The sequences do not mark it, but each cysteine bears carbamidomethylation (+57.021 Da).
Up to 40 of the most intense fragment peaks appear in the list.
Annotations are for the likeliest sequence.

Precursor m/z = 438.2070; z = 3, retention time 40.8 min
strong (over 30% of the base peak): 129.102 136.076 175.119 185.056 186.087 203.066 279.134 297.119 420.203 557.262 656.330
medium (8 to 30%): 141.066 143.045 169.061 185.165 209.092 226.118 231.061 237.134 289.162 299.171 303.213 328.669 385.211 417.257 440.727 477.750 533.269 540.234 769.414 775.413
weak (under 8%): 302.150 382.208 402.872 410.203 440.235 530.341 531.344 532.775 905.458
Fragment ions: 175.119 (y1), 186.087 (int(QG)), 203.066 (a2), 231.061 (b2), 237.134 (int(VH)), 279.134 (y4 2+), 289.162 (y2), 299.171 (int(GQL)), 328.669 (y5 2+), 385.211 (y6 2+), 420.203 (y3), 440.727 (y7-NH3 2+), 477.750 (y8 2+), 533.269 (y9-NH3 2+), 540.234 (y4-NH3), 557.262 (y4), 656.330 (y5), 769.414 (y6)
Best match: DDQGQLVHMNR, 99%
Mods: none; Explained intensity: 62%; Bond coverage: 8 of 10; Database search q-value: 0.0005

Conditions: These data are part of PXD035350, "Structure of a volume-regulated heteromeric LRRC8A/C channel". The study covers Homo sapiens and Mus musculus. Proteins were digested with trypsin. MS used: Orbitrap Exploris 480.